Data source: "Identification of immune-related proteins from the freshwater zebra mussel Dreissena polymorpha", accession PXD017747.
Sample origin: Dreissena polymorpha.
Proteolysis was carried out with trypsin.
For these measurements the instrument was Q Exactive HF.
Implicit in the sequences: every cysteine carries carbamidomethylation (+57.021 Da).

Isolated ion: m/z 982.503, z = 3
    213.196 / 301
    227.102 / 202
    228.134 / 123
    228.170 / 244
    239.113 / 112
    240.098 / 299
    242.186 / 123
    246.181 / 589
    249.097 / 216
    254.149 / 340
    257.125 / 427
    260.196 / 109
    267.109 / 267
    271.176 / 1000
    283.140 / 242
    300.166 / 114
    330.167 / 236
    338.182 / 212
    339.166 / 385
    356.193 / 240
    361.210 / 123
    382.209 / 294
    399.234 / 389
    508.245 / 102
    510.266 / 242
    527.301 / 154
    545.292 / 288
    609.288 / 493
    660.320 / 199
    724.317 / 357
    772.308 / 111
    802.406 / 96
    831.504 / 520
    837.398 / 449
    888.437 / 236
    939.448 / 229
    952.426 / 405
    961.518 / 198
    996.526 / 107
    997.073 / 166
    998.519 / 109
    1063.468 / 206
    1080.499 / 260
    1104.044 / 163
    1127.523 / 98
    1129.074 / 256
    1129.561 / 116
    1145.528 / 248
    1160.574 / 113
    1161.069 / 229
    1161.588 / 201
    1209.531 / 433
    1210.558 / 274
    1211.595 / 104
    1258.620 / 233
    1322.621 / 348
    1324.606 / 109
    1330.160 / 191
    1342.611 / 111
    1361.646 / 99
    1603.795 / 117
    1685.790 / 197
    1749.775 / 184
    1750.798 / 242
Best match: VK[+43.0058]QQVISEIKGNQQLEQDLDTM[+15.9949]DVK (high)
Calculated mass: 2944.4812 Da
Protein: Ras GTPase-activating-like protein IQGAP1 (DPMN_106592, A0A9D4K591)
Location: 1014-1038
Observed mass: 2944.487 Da
Ion assignments: 271.176 b2, 246.181 y2, 609.288 y5, 837.398 y7, 1209.531 y10, 257.125 internal QQ, 952.426 y8, 399.234 b3, 724.317 y6, 1322.621 y11, 254.149 b2-NH3, 382.209 b3-NH3, 545.292 y5-CH4SO, 1080.499 y9, 1145.528 y10-CH4SO, 228.170 y2-H2O, 510.266 b4-NH3, 356.193 internal QQV, 888.437 y8-CH4SO, 330.167 internal ISE, 1258.620 y11-CH4SO, 939.448 y16^2, 1161.069 y20^2 isotope, 1063.468 y9-NH3, 660.320 y6-CH4SO, 1685.790 y15-CH4SO, 1749.775 y15, 1104.044 y19^2, 527.301 b4, 242.186 internal IK, 361.210 y3, 228.134 internal QV, 300.166 internal K[+43.0058]Q, 1160.574 y20^2, 508.245 y4